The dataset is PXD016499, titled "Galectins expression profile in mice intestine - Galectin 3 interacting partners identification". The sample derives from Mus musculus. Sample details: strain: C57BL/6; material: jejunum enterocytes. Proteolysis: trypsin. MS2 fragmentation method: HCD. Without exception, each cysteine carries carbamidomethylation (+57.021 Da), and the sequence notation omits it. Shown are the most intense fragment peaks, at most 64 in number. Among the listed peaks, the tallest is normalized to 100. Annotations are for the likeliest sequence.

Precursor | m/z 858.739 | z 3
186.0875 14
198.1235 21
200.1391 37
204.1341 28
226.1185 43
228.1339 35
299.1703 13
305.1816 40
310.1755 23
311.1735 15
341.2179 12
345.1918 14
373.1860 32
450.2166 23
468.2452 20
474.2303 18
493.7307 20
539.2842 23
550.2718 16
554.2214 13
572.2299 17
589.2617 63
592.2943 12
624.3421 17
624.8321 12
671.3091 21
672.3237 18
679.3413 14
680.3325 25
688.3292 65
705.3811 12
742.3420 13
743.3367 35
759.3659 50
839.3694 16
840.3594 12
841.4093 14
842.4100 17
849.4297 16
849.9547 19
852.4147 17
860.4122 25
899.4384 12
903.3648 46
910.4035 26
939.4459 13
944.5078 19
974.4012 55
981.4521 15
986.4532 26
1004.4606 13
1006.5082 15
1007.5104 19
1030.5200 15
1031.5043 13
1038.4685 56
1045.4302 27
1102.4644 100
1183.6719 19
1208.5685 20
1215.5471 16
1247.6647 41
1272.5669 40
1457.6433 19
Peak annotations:
| m/z | ion |
|---|---|
| 204.1341 | y2 |
| 305.1816 | y3 |
| 468.2452 | y4 |
| 539.2842 | y5 |
| 743.3367 | y7 |
| 903.3648 | y8 |
| 974.4012 | y9 |
| 1045.4302 | y10 |
| 1102.4644 | y11 |
| 1215.5471 | y12 |
| 1272.5669 | y13 |
| 1457.6433 | y15 |
| 226.1185 | b2 |
| 373.1860 | b3 |
| 474.2303 | b4 |
| 589.2617 | b5 |
| 688.3292 | b6 |
| 759.3659 | b7 |
| 860.4122 | b8 |
| 1004.4606 | b10 |
| 679.3413 | y7-CH4SO |
| 839.3694 | y8-CH4SO |
| 910.4035 | y9-CH4SO |
| 1038.4685 | y11-CH4SO |
| 1208.5685 | y13-CH4SO |
| 572.2299 | b5-NH3 |
| 671.3091 | b6-NH3 |
| 742.3420 | b7-NH3 |
| 842.4100 | b8-H2O |
| 986.4532 | b10-H2O |
| 198.1235 | a2 |
| 345.1918 | a3 |
| 186.0875 | int GQ |
| 228.1339 | int GLG |
| 299.1703 | int LGQ |
Putative peptide: (+26.02)-QAFTDVATGSLGQGLGAACGM(+15.99)AYTGK [0.90]
Modified residues: an acetaldehyde adduct on the N-terminus and oxidation on M21
Calculated mass: 2573.1890 Da
Intensity explained: 68%
Bond coverage: 20 of 25
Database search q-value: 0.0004
Protein match: Transketolase (Tkt, P40142)